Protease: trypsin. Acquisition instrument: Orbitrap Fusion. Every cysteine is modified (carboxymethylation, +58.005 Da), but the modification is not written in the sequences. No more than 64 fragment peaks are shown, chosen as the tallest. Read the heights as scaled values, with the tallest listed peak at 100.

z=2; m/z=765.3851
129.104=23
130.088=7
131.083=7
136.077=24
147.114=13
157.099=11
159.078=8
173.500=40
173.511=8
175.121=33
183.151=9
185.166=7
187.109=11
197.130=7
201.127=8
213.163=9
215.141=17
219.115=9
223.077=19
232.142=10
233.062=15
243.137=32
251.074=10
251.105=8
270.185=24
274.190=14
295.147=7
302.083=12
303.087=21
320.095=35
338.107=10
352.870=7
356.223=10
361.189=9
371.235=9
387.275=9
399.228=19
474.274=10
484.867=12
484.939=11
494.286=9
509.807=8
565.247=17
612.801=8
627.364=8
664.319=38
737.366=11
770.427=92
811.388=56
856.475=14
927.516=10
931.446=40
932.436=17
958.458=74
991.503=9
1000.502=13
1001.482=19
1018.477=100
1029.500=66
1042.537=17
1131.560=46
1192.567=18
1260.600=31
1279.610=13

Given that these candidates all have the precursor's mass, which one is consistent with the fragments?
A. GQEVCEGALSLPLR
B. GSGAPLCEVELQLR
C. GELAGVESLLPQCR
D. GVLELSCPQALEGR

D
Counting the matched b and y ions gives 1 for A, 1 for B, 1 for C and 12 for D.

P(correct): 99%
Fragment assignments: a2 at 129.104, b2 at 157.099, y1 at 175.121, y2 at 232.142, b3 at 270.185, internal LEL at 356.223, y3 at 361.189, a4 at 371.235, b4 at 399.228, y4 at 474.274, y7 at 770.427, y8 at 931.446, y9 at 1018.477, y10 at 1131.560, y11 at 1260.600